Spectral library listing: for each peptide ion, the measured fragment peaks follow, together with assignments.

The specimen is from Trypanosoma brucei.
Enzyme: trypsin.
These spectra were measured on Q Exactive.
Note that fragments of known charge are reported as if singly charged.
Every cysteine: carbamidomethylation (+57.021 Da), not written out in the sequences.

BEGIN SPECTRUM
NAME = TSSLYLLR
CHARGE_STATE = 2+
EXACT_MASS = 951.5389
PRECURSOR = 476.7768
         m/z    intensité  attribution
======================================
     106.050            2
     110.072            3
     116.071           15
     120.081            5
     127.050            2
     129.102            3
     130.086            1
     131.070            4
     131.118            5
     133.086           95
     136.076           14   immonium Y
     143.082           12
     143.118            2
     145.061            5
     155.118            6
     158.093            4       y1-NH3
     161.092           42           a2
     171.076           11       b2-H2O
     171.113            1
     173.129           12 SL-CO internal
     175.097            2
     175.119           21           y1
     177.112           33
     183.113            2 SL-H2O internal
     189.087           21           b2
     201.124            4  SL internal
     214.082            2
     221.138            6
     225.123            3
     228.135            1
     240.098            7
     242.150            4
     249.160            4 LY-CO internal
     258.108           17       b3-H2O
     270.146            3
     271.177            5       y2-NH3
     276.120            2           b3
     277.154            4  LY internal
     282.145            2
     283.176            1
     288.203            9           y2
     343.199            1
     346.178            3 SLY-H2O internal
     364.187            7 SLY internal
     384.261            2       y3-NH3
     401.287           25           y3
     411.205            1
     415.255            2
     459.281           16
     467.226            2
     547.322            3       y4-NH3
     564.351           79           y4
     580.311            4
     677.435           30           y5
     711.349           21
     746.457            6       y6-H2O
     764.467          100           y6
     815.475            1
     822.381            4
     833.493            4       y7-H2O
     839.411            2
     851.500           24           y7
     861.488            1
     890.517            1
END SPECTRUM
Est. probability: 99%

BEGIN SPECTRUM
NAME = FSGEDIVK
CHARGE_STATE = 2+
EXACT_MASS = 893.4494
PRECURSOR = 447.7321
         m/z    intensité  attribution
======================================
     101.071            3
     102.056            4   immonium E
     102.092            6
     103.055            3
     104.053           15
     110.072           17
     112.087            3
     120.081          100   immonium F
     127.087            5
     129.103           19       y1-H2O
     130.087            8       y1-NH3
     136.076            9
     147.113           13           y1
     149.024            8
     157.134            5
     162.091            6
     167.056            7
     173.129           11
     175.119            9
     183.150            3
     185.092            3
     197.104            5
     198.639            3
     199.181            5
     201.123            6
     207.113           18           a2
     214.130            4
     217.647            3
     219.149            3
     227.085            4
     235.107            5           b2
     246.181            8           y2
     275.208            3
     302.098            5 GED internal
     310.158           12
     343.015            4
     359.028            7
     360.029            8
     361.026           49
     387.189            3
     389.131            7 SGED internal
     396.272           16
     415.182            4 GEDI internal
     418.178            3
     424.267           21
     470.262            6
     474.221            4
     474.293            4           y4
     487.361            3
     501.285            3
     502.216            5
     527.317            5
     598.378            8
     645.340            5
     660.358           19           y6
     747.390           31           y7
     760.365            4
     782.366            3
     820.397            3
     822.395            4
     888.426            4
     983.473            4
    1137.589            4
    1154.628            3
END SPECTRUM
Est. probability: 98%

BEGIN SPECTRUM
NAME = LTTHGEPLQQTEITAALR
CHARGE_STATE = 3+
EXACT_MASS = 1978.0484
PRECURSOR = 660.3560
         m/z    intensité  attribution
======================================
     101.072           25   immonium Q
     102.055            8   immonium E
     110.072           20   immonium H
     120.081           31
     129.103           26
     130.087           11
     133.043            7
     136.076           75
     147.113           16
     159.092           10
     173.129            7
     175.119           36           y1
     183.076            8
     186.088            6
     200.103            6
     201.124            7
     215.139            8           b2
     235.144           15
     245.075            6
     263.141            8
     271.176            7       y2-NH3
     299.140           16
     301.114            8
     339.204            6 PLQ internal
     369.180            8
     372.177           10
     401.288           23
     411.233            6
     430.280           10           y4
     465.750           14
     489.255            7         b9++
     531.330           27           y5
     532.287            6
     540.296           10
     560.283           13
     577.314            6
     639.310           27           b6
     644.412           28           y6
     656.339           19
     662.350            6
     718.364           16       b7-H2O
     736.365            8           b7
     773.457           23           y7
     786.333            8
     789.400            6
     789.411            8
     793.387            6
     801.346            8
     825.410            7
     849.448           15           b8
     850.461            7
     869.449            8
     874.503           24           y8
     875.517            8
     904.429            6
     930.495           21
     977.500           14           b9
     985.542           11       y9-NH3
    1002.561           15           y9
    1093.553            8
    1133.612            8
    1319.750          100
    1543.800            6
    1675.855            8
END SPECTRUM
Est. probability: 99%

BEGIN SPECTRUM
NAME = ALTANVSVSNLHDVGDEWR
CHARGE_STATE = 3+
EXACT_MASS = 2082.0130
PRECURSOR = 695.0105
         m/z    intensité  attribution
======================================
     101.072           12
     102.056           20   immonium E
     110.072           33   immonium H
     120.081           52
     129.103           26
     134.045           19
     136.076           39
     143.082           15
     145.098           13
     147.113           16
     157.134           67           a2
     159.092           17   immonium W
     166.087           34
     173.092           13
     175.120           33           y1
     183.150           12
     185.129           42           b2
     186.088           13
     186.123           11
     187.145           43
     197.129           22
     214.119           12
     215.140           37
     235.144           12
     249.072           24
     252.171           31
     268.166           22       b3-H2O
     272.124           18 DVG internal
     286.177           15           b3
     287.135           17 TAN internal
     298.177           24
     361.199           30           y2
     384.204           33
     454.228           11       b5-NH3
     490.241           20           y3
     501.248           19
     572.283           52
     662.289           26           y5
     685.369           86
     736.376           19
     761.359           45           y6
     798.458           22
     876.384           40           y7
     899.506           65
     904.454           11
     908.433           17
     930.490           11
     964.534           22
     966.481           13
     991.469           12
    1013.445           63           y8
    1043.595           31
    1113.634           22
    1126.531           13           y9
    1137.516           32
    1140.631           52
    1327.604           58          y11
    1387.698           11
    1426.658           16
    1472.731           15
    1513.708          100          y13
    1612.775           30          y14
    1709.786           12      y15-NH3
    1726.823           26          y15
END SPECTRUM
Est. probability: 99%

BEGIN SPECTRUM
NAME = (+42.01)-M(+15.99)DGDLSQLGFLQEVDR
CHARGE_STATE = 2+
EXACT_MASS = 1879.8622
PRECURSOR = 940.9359
         m/z    intensité  attribution
======================================
     101.072            8   immonium Q
     102.056           12   immonium E
     110.072           32
     115.087           11
     120.081           84   immonium F
     127.051            6
     129.102           15
     130.086            7
     136.076           17
     147.113           16
     159.091            9
     175.119           70           y1
     183.114            7
     183.149           13
     185.165            9
     190.054           97           b1
     201.123            6
     207.113            9
     212.104           17
     213.160           19
     217.098            9
     226.116           13
     229.119           12
     235.107           22
     240.098            7
     243.136           10
     245.130            6
     260.200           13
     262.152            7
     284.087           10
     290.147           11           y2
     299.174            7
     325.186            9
     421.172            9
     442.158            7
     477.129           60           b4
     496.270            7
     518.254           11           y4
     551.259           18
     665.336            7
     689.277            7
     759.397           29           y6
     767.381           10
     779.361           36
     824.407          100
     825.425           54
     878.449           53
     879.428           28
     918.408           12
     923.466           61
     955.568           10
     963.486           88           y8
     991.509           12
     994.182           10
     994.505           90
    1073.562            8
    1076.566           65           y9
    1141.581           51
    1142.570           61
    1187.596           13      y10-NH3
    1272.632           24
    1291.648           14          y11
    1292.687            9
    1844.892           12
END SPECTRUM
Est. probability: 99%

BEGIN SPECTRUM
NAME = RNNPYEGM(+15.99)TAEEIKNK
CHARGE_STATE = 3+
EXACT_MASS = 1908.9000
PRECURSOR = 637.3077
         m/z    intensité  attribution
======================================
     101.071            4
     102.055            4   immonium E
     110.072            5
     119.050            3
     124.040            7
     129.103           11       y1-H2O
     130.087            3       y1-NH3
     136.076           48   immonium Y
     141.066            5
     141.102            2
     147.113            4           y1
     158.092            4
     169.097            5
     175.119           10
     186.087            3
     188.038            4
     205.064            4
     236.066            2
     241.627            2         b4++
     246.156            8
     261.156            4           y2
     385.194           18           b3
     389.253            4           y3
     468.704            2
     469.205            2
     487.299            3
     502.333            2           y4
     503.258            5
     504.274            5
     510.826            4
     510.918            5
     511.544            4
     516.688            6
     528.746            5
     556.320            7
     560.279          100
     582.261            2
     583.255            3
     584.307           10
     615.265            8
     616.303            3
     617.316            8           a5
     645.310            7           b5
     659.349           26
     760.417            6           y6
     774.354           11           b6
     795.449           22
     822.409            3
     823.406            4
     831.359           11
     859.433            2
     859.448           18
     873.405            7    b15-H2O++
     932.498            4           y8
     963.541           21
    1027.537           12
    1047.431           36
    1065.439            3
    1103.600           10
    1183.491            2
    1210.488            8
    1271.588           11
    1844.798            9
    1907.783           11
END SPECTRUM
Est. probability: 99%